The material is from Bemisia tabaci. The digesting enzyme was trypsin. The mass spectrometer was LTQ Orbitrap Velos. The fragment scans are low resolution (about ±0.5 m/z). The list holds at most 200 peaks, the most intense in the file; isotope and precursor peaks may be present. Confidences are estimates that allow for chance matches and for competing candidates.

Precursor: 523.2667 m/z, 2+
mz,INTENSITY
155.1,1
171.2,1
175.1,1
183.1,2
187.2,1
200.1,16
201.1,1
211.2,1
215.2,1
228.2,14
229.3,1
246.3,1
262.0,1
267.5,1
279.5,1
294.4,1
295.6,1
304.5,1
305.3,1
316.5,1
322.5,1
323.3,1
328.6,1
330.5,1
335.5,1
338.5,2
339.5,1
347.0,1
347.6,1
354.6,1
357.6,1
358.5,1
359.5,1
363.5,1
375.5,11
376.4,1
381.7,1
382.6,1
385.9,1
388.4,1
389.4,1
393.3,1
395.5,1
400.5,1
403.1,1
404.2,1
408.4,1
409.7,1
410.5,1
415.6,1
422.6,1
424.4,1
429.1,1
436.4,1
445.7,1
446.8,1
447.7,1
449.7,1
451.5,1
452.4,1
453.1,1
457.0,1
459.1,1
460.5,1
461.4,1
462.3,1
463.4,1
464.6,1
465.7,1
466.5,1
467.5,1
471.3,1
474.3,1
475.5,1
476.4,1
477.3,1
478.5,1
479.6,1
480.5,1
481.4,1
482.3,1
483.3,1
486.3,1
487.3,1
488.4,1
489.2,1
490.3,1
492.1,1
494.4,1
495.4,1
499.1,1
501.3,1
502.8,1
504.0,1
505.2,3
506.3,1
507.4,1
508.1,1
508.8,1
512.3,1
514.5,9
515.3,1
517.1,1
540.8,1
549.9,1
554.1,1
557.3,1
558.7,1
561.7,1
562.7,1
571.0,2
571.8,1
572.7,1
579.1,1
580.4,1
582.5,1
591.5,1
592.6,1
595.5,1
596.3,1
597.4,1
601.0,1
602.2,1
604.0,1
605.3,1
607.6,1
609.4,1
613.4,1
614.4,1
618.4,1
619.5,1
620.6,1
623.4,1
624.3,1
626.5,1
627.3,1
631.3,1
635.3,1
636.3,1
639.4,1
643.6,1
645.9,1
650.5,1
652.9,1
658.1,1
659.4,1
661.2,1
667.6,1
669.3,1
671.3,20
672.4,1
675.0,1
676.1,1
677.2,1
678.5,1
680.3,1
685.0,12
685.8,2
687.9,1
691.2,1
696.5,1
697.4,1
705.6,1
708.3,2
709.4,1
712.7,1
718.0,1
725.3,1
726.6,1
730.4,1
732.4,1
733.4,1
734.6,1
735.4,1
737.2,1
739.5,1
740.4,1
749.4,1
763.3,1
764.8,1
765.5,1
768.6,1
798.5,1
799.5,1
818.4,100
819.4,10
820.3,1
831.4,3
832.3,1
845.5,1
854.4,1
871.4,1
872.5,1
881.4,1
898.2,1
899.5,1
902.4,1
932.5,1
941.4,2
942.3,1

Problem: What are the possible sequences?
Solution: NIFFWYR (high)

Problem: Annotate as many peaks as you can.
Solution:
818.4	y5
671.3	y4
200.1	a2
228.2	b2
819.4	y5 M+1
514.5	precursor-H2O++
505.2	b4-NH3
672.4	y4 M+1

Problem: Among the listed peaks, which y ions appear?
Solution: y4 and y5.